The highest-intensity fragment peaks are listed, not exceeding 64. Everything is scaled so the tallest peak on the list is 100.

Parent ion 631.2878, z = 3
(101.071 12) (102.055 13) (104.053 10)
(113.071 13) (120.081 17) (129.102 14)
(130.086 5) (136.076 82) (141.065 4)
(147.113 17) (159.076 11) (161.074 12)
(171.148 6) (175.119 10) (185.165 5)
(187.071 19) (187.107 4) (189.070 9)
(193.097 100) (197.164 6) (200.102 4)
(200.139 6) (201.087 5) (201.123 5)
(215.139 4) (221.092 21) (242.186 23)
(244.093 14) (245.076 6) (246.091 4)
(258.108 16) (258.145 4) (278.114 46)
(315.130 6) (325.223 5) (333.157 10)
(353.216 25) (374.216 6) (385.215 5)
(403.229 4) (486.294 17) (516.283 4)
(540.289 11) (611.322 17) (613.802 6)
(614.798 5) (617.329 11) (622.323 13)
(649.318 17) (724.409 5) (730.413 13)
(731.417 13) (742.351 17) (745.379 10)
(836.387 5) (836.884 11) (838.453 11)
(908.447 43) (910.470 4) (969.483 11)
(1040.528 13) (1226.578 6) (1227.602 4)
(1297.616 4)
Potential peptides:
- GYGMGEAGEAMNIAHQQK, probability 0.99
PTMs: none
Error: +3.3 ppm
Backbone bonds with an ion: 13 of 17
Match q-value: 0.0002
Residues the ladder does not order: G1-Y2, G5-E6, G8-E9
Matched peaks:
147.113 y1
403.229 y3
540.289 y4
611.322 y5
724.409 y6
838.453 y7
969.483 y8
1040.528 y9
1226.578 y11
613.802 y11^2
1297.616 y12
649.318 y12^2
742.351 y14^2
836.387 y16^2
221.092 b2
278.114 b3
129.102 y1-H2O
130.086 y1-NH3
258.145 y2-NH3
193.097 a2
159.076 internal-GE-CO
161.074 internal-GM-CO
187.071 internal-GE
189.070 internal-GM
201.087 internal-EA
246.091 internal-MN
258.108 internal-GEA
315.130 internal-GEAG
101.071 Q immonium
102.055 E immonium
104.053 M immonium
136.076 Y immonium

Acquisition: Digested with trypsin. Setup: Q Exactive HF, HCD.